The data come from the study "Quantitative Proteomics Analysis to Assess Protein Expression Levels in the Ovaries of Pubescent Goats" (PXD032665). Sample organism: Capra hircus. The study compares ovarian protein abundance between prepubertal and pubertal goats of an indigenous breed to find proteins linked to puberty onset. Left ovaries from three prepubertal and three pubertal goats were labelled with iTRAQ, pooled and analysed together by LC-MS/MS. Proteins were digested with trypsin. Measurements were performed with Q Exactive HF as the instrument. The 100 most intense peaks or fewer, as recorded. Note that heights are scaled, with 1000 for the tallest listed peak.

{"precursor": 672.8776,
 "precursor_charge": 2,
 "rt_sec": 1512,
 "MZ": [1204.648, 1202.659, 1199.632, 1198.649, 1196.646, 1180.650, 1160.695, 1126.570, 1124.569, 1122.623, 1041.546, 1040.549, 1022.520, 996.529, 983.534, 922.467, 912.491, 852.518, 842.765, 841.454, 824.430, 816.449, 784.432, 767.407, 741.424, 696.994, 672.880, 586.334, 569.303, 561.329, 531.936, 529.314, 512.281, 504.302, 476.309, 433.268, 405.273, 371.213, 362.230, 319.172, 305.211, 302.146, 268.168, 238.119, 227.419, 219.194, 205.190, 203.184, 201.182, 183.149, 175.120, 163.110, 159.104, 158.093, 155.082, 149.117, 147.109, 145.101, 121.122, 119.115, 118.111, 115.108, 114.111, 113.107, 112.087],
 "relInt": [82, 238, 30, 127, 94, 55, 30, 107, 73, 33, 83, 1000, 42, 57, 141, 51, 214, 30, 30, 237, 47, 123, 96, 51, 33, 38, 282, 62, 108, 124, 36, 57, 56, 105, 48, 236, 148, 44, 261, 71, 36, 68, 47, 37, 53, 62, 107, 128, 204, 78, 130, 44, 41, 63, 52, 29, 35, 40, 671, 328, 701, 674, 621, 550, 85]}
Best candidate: [iTRAQ8plex]-GAAGPTGPIGSR
Match confidence: secure, 99%
Molecular formula: C50[13C]7H97N18[15N]O18
Precursor mass error: -4.3 ppm
Bonds covered: 8 of 11
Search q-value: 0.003
Neutral mass: 1343.741 Da
Peptide ends: one end was not made by the enzyme
Residues whose order the peaks leave open: P5-T6, P8-I9, G10-S11
Fragment matches: 112.087: immonium R-NH3, 113.107: reporter ion, 114.111: reporter ion, 115.108: reporter ion, 118.111: reporter ion, 119.115: reporter ion, 121.122: reporter ion, 155.082: int(GP), 158.093: y1-NH3, 175.120: y1, 268.168: int(GPI), 302.146: y3-NH3, 305.211: whole tag, 319.172: y3, 362.230: b1, 405.273: a2, 433.268: b2, 476.309: a3, 504.302: b3, 512.281: y5-NH3, 529.314: y5, 561.329: b4, 569.303: y6-NH3, 586.334: y6, 672.880: precursor(2+), 741.424: b6-H2O, 767.407: y8-NH3, 784.432: y8, 816.449: b7, 824.430: y9-NH3, 841.454: y9, 912.491: y10, 983.534: y11